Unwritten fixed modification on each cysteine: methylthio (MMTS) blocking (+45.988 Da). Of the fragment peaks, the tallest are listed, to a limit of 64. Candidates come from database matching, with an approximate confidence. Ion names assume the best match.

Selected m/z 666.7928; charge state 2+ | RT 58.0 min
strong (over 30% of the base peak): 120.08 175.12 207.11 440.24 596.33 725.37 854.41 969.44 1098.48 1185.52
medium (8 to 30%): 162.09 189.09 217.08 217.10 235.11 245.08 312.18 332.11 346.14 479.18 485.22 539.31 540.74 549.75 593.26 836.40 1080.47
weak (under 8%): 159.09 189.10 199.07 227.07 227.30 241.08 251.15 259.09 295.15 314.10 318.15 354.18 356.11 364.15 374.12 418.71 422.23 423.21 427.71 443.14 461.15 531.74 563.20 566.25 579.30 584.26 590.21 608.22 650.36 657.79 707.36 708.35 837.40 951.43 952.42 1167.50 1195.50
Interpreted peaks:
ion	m/z
y(1) +R	175.12
y(2) +H	312.18
y(3) +Q	440.24
y(4) +V	539.31
y(5) +G	596.33
y(6) +E	725.37
y(7) +E	854.41
y(7)²⁺	427.71
y(8) +D	969.44
y(8)²⁺	485.22
y(9) +E	1098.48
y(9)²⁺	549.75
y(10) +S	1185.52
y(10)²⁺	593.26
b(2) +FS	235.11
b(3) +E	364.15
b(4) +D	479.18
b(5) +E	608.22
y(2)-NH3	295.15
y(3)-H2O	422.23
y(3)-NH3	423.21
y(5)-NH3	579.30
y(6)-H2O	707.36
y(6)-NH3	708.35
y(6)-H2O²⁺	354.18
y(7)-H2O	836.40
y(7)-H2O²⁺	418.71
y(8)-H2O	951.43
y(8)-NH3	952.42
y(9)-H2O	1080.47
y(9)-H2O²⁺	540.74
y(10)-H2O	1167.50
y(10)-H2O²⁺	584.26
b(2)-H2O	217.10
b(3)-H2O	346.14
b(5)-H2O	590.21
a(2)	207.11
prec-H2O²⁺	657.79
internal-SE-CO	189.09
internal-SE-H2O	199.07
internal-SE	217.08
internal-ED-H2O	227.07
internal-EE-H2O	241.08
internal-ED	245.08
internal-EE	259.09
internal-SED-H2O	314.10
internal-SED	332.11
internal-EDE-H2O	356.11
internal-EDE	374.12
internal-SEDE	461.15
immonium F	120.08
Candidate sequences: {"FSEDEEGVQHR": "99%"}
PTMs: none | Cleavages seen: 10 of 10 | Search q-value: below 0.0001 | Neutral mass: 1331.571 Da | Termini: one end was not made by the enzyme | Order not fixed by the main ion series: none

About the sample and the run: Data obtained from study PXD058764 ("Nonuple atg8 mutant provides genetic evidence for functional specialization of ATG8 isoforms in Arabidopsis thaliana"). The origin of the sample is Arabidopsis thaliana. Sample details: strain: Col-0; material: seedlings, 7-day-old; extract: streptavidin pull-down of biotinylated proteins, on-bead trypsin digest. The enzyme used for digestion was trypsin. Acquisition: HCD on Orbitrap Exploris 480.